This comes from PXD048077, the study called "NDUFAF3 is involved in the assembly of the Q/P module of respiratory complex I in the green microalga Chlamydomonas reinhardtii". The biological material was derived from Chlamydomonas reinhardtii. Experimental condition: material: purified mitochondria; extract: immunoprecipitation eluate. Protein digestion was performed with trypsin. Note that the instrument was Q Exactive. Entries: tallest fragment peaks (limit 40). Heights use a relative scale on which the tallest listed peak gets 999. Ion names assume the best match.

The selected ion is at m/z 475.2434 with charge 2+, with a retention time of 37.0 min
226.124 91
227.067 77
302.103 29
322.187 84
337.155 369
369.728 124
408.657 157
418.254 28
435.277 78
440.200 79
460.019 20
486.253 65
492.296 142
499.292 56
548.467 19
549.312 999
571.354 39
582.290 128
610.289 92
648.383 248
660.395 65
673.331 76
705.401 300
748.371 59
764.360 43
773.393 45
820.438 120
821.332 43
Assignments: b2-H2O at 227.067; b3 at 302.103; y2 at 322.187; y3 at 435.277; y4 at 492.296; y5 at 549.312; b7-H2O at 610.289; y6 at 648.383; y7 at 705.401; y8 at 820.438
Proposed sequence: EDGVGGLFR, probability 0.99
PTMs: none | Formula: C41H64N12O14 | Precursor error: +6.1 ppm | Explained intensity: 59% | Cleavages seen: 7 of 8 | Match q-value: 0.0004 | Protein match: Mitochondrial substrate carrier protein (CHLRE_16g672650v5, A0A2K3CVN0) | Neutral mass: 948.472 Da